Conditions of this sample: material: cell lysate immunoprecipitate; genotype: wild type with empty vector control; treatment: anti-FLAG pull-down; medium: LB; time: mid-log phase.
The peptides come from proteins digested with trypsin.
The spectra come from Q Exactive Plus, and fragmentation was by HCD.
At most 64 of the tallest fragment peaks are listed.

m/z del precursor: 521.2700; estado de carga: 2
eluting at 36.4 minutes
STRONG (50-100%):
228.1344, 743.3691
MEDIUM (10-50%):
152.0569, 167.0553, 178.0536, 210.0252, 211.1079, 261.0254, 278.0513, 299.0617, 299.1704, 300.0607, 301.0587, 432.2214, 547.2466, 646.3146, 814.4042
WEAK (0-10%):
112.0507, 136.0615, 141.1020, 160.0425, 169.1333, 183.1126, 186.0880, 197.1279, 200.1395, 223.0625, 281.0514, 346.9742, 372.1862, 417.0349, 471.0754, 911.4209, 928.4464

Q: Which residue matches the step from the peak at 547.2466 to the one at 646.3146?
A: The separation is 99.0680, consistent with valine (V) at residue mass 99.0684.

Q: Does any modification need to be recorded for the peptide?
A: No modifications to list.

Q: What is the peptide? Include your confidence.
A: LNAPVDEAGR
Confidence: confident, 99%

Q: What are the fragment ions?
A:
432.2214  y4
547.2466  y5 +D
646.3146  y6 +V
743.3691  y7 +P
372.1862  y7^2+
814.4042  y8 +A
928.4464  y9 +N
228.1344  b2 +LN
299.1704  b3 +A
911.4209  y9-NH3
211.1079  b2-NH3
200.1395  a2
169.1333  internal-PV-CO
186.0880  internal-NA
197.1279  internal-PV

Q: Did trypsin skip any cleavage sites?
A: Missed sites: 0.

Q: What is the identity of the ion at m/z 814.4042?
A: The ion at m/z 814.4042 is y8, corresponding to the last 8 residues (APVDEAGR), charge 1+.

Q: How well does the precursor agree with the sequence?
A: The expected m/z is 521.2698, making the error +0.4 ppm.

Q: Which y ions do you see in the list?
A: y4, y5, y6, y7, y8 and y9.